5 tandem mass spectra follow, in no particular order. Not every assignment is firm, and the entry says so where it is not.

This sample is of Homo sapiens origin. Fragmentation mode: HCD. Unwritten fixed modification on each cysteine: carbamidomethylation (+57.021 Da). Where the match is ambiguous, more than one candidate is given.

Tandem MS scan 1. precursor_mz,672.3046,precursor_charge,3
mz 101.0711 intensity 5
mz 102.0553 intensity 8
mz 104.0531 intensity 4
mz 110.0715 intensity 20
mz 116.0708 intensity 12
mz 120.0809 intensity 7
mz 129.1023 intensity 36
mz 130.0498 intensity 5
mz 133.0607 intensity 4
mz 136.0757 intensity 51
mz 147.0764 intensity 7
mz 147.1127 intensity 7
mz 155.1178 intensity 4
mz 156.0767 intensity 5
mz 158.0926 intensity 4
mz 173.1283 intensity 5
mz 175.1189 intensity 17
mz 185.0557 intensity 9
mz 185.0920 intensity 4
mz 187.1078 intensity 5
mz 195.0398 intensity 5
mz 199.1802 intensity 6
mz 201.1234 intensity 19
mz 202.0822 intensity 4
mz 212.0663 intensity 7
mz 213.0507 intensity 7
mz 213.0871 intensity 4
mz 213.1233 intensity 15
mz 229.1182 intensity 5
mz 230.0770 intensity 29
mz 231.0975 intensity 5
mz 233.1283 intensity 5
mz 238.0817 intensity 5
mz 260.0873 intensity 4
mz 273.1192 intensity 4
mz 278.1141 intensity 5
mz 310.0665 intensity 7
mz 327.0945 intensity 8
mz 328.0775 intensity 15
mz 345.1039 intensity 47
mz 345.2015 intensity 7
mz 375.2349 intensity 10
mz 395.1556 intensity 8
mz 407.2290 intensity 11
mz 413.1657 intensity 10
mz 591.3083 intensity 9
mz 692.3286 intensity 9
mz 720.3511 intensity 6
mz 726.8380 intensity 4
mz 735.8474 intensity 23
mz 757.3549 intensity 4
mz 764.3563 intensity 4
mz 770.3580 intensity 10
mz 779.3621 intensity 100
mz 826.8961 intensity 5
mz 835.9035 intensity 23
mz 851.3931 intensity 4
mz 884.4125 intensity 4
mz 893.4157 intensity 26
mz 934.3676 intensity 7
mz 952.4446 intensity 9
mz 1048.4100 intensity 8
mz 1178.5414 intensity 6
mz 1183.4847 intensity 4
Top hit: DNDISSSTSRTMESESLR
Posterior probability: 0.99
Observed mass: 2013.892 Da
Assignments:
mz 101.0711 intensity 5 none
mz 102.0553 intensity 8 imm E
mz 104.0531 intensity 4 imm M
mz 110.0715 intensity 20 none
mz 116.0708 intensity 12 none
mz 120.0809 intensity 7 none
mz 129.1023 intensity 36 none
mz 130.0498 intensity 5 none
mz 133.0607 intensity 4 none
mz 136.0757 intensity 51 none
mz 147.0764 intensity 7 none
mz 147.1127 intensity 7 none
mz 155.1178 intensity 4 none
mz 156.0767 intensity 5 none
mz 158.0926 intensity 4 y1-NH3
mz 173.1283 intensity 5 int. IS-CO
mz 175.1189 intensity 17 y1
mz 185.0557 intensity 9 none
mz 185.0920 intensity 4 none
mz 187.1078 intensity 5 none
mz 195.0398 intensity 5 none
mz 199.1802 intensity 6 none
mz 201.1234 intensity 19 int. IS
mz 202.0822 intensity 4 a2
mz 212.0663 intensity 7 b2-H2O
mz 213.0507 intensity 7 b2-NH3
mz 213.0871 intensity 4 none
mz 213.1233 intensity 15 none
mz 229.1182 intensity 5 int. DI
mz 230.0770 intensity 29 b2
mz 231.0975 intensity 5 none
mz 233.1283 intensity 5 none
mz 238.0817 intensity 5 none
mz 260.0873 intensity 4 none
mz 273.1192 intensity 4 none
mz 278.1141 intensity 5 none
mz 310.0665 intensity 7 none
mz 327.0945 intensity 8 b3-H2O
mz 328.0775 intensity 15 b3-NH3
mz 345.1039 intensity 47 b3
mz 345.2015 intensity 7 none
mz 375.2349 intensity 10 y3
mz 395.1556 intensity 8 none
mz 407.2290 intensity 11 none
mz 413.1657 intensity 10 none
mz 591.3083 intensity 9 y5
mz 692.3286 intensity 9 y12²⁺
mz 720.3511 intensity 6 y6
mz 726.8380 intensity 4 y13-H2O²⁺
mz 735.8474 intensity 23 y13²⁺
mz 757.3549 intensity 4 none
mz 764.3563 intensity 4 none
mz 770.3580 intensity 10 y14-H2O²⁺
mz 779.3621 intensity 100 y14²⁺
mz 826.8961 intensity 5 y15-H2O²⁺
mz 835.9035 intensity 23 y15²⁺
mz 851.3931 intensity 4 y7
mz 884.4125 intensity 4 y16-H2O²⁺
mz 893.4157 intensity 26 y16²⁺
mz 934.3676 intensity 7 none
mz 952.4446 intensity 9 y8
mz 1048.4100 intensity 8 none
mz 1178.5414 intensity 6 y10-NH3
mz 1183.4847 intensity 4 none

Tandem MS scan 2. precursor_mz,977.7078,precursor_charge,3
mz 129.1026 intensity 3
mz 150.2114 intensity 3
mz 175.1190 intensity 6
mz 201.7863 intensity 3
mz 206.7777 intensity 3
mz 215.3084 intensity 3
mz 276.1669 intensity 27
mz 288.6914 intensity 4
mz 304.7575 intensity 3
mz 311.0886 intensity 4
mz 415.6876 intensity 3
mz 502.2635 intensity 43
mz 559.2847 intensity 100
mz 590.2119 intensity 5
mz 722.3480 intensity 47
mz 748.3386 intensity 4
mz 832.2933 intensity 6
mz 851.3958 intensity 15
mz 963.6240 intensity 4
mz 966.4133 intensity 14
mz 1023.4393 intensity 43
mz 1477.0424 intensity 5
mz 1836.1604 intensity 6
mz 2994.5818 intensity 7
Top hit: KDDDGGEDDDANCN[+0.9840]LICGDEYGPETR
Posterior probability: 0.60
Close rivals: KDDDGGEDDDAN[+0.9840]CNLICGDEYGPETR - 0.30; anything else - 0.10
The fragments leave the site open.
Observed mass: 2930.102 Da
Assignments for the first candidate:
mz 129.1026 intensity 3 none
mz 150.2114 intensity 3 none
mz 175.1190 intensity 6 y1
mz 201.7863 intensity 3 none
mz 206.7777 intensity 3 none
mz 215.3084 intensity 3 none
mz 276.1669 intensity 27 y2
mz 288.6914 intensity 4 none
mz 304.7575 intensity 3 none
mz 311.0886 intensity 4 none
mz 415.6876 intensity 3 none
mz 502.2635 intensity 43 y4
mz 559.2847 intensity 100 y5
mz 590.2119 intensity 5 none
mz 722.3480 intensity 47 y6
mz 748.3386 intensity 4 none
mz 832.2933 intensity 6 b8
mz 851.3958 intensity 15 y7
mz 963.6240 intensity 4 none
mz 966.4133 intensity 14 y8
mz 1023.4393 intensity 43 y9
mz 1477.0424 intensity 5 none
mz 1836.1604 intensity 6 none
mz 2994.5818 intensity 7 none

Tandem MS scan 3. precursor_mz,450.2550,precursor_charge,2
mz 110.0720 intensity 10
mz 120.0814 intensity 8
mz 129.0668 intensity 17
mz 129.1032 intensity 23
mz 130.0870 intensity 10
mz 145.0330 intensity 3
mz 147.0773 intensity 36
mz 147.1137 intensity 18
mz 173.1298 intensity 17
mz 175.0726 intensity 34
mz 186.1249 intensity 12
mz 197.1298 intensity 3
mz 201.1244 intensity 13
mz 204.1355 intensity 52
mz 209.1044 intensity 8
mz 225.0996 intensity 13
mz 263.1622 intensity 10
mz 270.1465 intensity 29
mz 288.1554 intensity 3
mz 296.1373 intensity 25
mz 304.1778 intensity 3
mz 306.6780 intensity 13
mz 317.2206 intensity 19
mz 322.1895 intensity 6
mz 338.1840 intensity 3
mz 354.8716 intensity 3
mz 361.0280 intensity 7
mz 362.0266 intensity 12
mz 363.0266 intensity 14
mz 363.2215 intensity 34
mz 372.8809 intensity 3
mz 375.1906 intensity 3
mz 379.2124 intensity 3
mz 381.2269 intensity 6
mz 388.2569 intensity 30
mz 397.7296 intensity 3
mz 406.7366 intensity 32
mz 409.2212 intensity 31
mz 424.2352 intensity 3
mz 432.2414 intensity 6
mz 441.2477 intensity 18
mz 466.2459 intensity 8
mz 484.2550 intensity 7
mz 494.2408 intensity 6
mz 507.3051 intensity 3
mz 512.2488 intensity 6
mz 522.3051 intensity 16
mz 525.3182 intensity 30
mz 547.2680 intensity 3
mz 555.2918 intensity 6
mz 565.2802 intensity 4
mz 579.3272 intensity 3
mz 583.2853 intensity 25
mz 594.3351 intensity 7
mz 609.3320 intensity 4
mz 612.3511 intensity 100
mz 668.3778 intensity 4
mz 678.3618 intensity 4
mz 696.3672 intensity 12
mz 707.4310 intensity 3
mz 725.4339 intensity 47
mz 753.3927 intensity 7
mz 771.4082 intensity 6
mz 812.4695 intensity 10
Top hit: SSLSHAIGK
Posterior probability: 0.99
Observed mass: 898.495 Da
Assignments:
mz 110.0720 intensity 10 imm H
mz 120.0814 intensity 8 none
mz 129.0668 intensity 17 none
mz 129.1032 intensity 23 y1-H2O
mz 130.0870 intensity 10 y1-NH3
mz 145.0330 intensity 3 none
mz 147.0773 intensity 36 a2
mz 147.1137 intensity 18 y1
mz 173.1298 intensity 17 int. SL-CO
mz 175.0726 intensity 34 b2
mz 186.1249 intensity 12 y2-H2O
mz 197.1298 intensity 3 none
mz 201.1244 intensity 13 int. SL
mz 204.1355 intensity 52 y2
mz 209.1044 intensity 8 int. HA
mz 225.0996 intensity 13 int. SH
mz 263.1622 intensity 10 y5²⁺
mz 270.1465 intensity 29 b3-H2O
mz 288.1554 intensity 3 b3
mz 296.1373 intensity 25 int. SHA
mz 304.1778 intensity 3 none
mz 306.6780 intensity 13 y6²⁺
mz 317.2206 intensity 19 y3
mz 322.1895 intensity 6 int. HAI
mz 338.1840 intensity 3 int. LSH
mz 354.8716 intensity 3 none
mz 361.0280 intensity 7 none
mz 362.0266 intensity 12 none
mz 363.0266 intensity 14 none
mz 363.2215 intensity 34 y7²⁺
mz 372.8809 intensity 3 none
mz 375.1906 intensity 3 b4
mz 379.2124 intensity 3 int. HAIG
mz 381.2269 intensity 6 none
mz 388.2569 intensity 30 y4
mz 397.7296 intensity 3 y8-H2O²⁺
mz 406.7366 intensity 32 y8²⁺
mz 409.2212 intensity 31 int. LSHA
mz 424.2352 intensity 3 none
mz 432.2414 intensity 6 none
mz 441.2477 intensity 18 prec-H2O²⁺
mz 466.2459 intensity 8 none
mz 484.2550 intensity 7 a5
mz 494.2408 intensity 6 b5-H2O
mz 507.3051 intensity 3 none
mz 512.2488 intensity 6 b5
mz 522.3051 intensity 16 none
mz 525.3182 intensity 30 y5
mz 547.2680 intensity 3 none
mz 555.2918 intensity 6 a6
mz 565.2802 intensity 4 b6-H2O
mz 579.3272 intensity 3 none
mz 583.2853 intensity 25 b6
mz 594.3351 intensity 7 y6-H2O
mz 609.3320 intensity 4 none
mz 612.3511 intensity 100 y6
mz 668.3778 intensity 4 a7
mz 678.3618 intensity 4 b7-H2O
mz 696.3672 intensity 12 b7
mz 707.4310 intensity 3 y7-H2O
mz 725.4339 intensity 47 y7
mz 753.3927 intensity 7 b8
mz 771.4082 intensity 6 none
mz 812.4695 intensity 10 y8

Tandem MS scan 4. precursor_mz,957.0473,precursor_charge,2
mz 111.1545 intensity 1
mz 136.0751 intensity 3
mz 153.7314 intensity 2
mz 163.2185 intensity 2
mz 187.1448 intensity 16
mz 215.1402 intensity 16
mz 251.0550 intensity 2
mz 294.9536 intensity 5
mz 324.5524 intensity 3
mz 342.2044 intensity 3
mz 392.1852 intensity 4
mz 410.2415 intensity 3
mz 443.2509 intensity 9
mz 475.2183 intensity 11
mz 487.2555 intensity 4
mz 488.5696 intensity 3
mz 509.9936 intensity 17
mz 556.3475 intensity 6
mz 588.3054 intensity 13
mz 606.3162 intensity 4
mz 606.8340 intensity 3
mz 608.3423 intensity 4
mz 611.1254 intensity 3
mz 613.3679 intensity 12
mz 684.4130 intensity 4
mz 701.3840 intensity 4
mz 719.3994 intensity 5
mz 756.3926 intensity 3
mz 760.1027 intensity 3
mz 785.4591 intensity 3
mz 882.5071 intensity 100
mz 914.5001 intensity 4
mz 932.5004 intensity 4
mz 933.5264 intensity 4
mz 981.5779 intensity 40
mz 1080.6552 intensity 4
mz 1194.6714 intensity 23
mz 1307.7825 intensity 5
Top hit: TILDYINVVPTAGPLAQK
Posterior probability: 0.99
Observed mass: 1912.080 Da
Assignments:
mz 111.1545 intensity 1 none
mz 136.0751 intensity 3 imm Y
mz 153.7314 intensity 2 none
mz 163.2185 intensity 2 none
mz 187.1448 intensity 16 a2
mz 215.1402 intensity 16 b2
mz 251.0550 intensity 2 none
mz 294.9536 intensity 5 none
mz 324.5524 intensity 3 none
mz 342.2044 intensity 3 int. ILD
mz 392.1852 intensity 4 int. LDY
mz 410.2415 intensity 3 int. NVVP
mz 443.2509 intensity 9 b4
mz 475.2183 intensity 11 none
mz 487.2555 intensity 4 none
mz 488.5696 intensity 3 none
mz 509.9936 intensity 17 none
mz 556.3475 intensity 6 y5
mz 588.3054 intensity 13 b5-H2O
mz 606.3162 intensity 4 b5
mz 606.8340 intensity 3 none
mz 608.3423 intensity 4 none
mz 611.1254 intensity 3 none
mz 613.3679 intensity 12 y6
mz 684.4130 intensity 4 y7
mz 701.3840 intensity 4 b6-H2O
mz 719.3994 intensity 5 b6
mz 756.3926 intensity 3 none
mz 760.1027 intensity 3 none
mz 785.4591 intensity 3 y8
mz 882.5071 intensity 100 y9
mz 914.5001 intensity 4 b8-H2O
mz 932.5004 intensity 4 b8
mz 933.5264 intensity 4 none
mz 981.5779 intensity 40 y10
mz 1080.6552 intensity 4 y11
mz 1194.6714 intensity 23 y12
mz 1307.7825 intensity 5 y13

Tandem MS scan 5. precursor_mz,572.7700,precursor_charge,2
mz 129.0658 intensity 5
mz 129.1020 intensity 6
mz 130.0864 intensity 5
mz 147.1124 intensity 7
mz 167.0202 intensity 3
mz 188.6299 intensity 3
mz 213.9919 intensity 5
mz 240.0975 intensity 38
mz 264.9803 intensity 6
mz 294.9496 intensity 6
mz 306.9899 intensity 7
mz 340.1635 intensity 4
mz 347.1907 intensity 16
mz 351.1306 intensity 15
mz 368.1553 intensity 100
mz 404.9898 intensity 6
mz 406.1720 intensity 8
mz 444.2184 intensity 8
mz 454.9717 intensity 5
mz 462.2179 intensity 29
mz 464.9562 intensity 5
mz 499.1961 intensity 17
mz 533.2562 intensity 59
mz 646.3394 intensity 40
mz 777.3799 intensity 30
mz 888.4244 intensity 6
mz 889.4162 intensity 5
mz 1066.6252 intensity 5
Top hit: [-17.0265]-QQQMLADAEK
Posterior probability: 0.90
Observed mass: 1143.525 Da
Assignments:
mz 129.0658 intensity 5 none
mz 129.1020 intensity 6 y1-H2O
mz 130.0864 intensity 5 y1-NH3
mz 147.1124 intensity 7 y1
mz 167.0202 intensity 3 none
mz 188.6299 intensity 3 none
mz 213.9919 intensity 5 none
mz 240.0975 intensity 38 b2
mz 264.9803 intensity 6 none
mz 294.9496 intensity 6 none
mz 306.9899 intensity 7 none
mz 340.1635 intensity 4 a3
mz 347.1907 intensity 16 y3
mz 351.1306 intensity 15 b3-NH3
mz 368.1553 intensity 100 b3
mz 404.9898 intensity 6 none
mz 406.1720 intensity 8 none
mz 444.2184 intensity 8 y8-H2O²⁺
mz 454.9717 intensity 5 none
mz 462.2179 intensity 29 y4
mz 464.9562 intensity 5 none
mz 499.1961 intensity 17 b4
mz 533.2562 intensity 59 y5
mz 646.3394 intensity 40 y6
mz 777.3799 intensity 30 y7
mz 888.4244 intensity 6 none
mz 889.4162 intensity 5 none
mz 1066.6252 intensity 5 none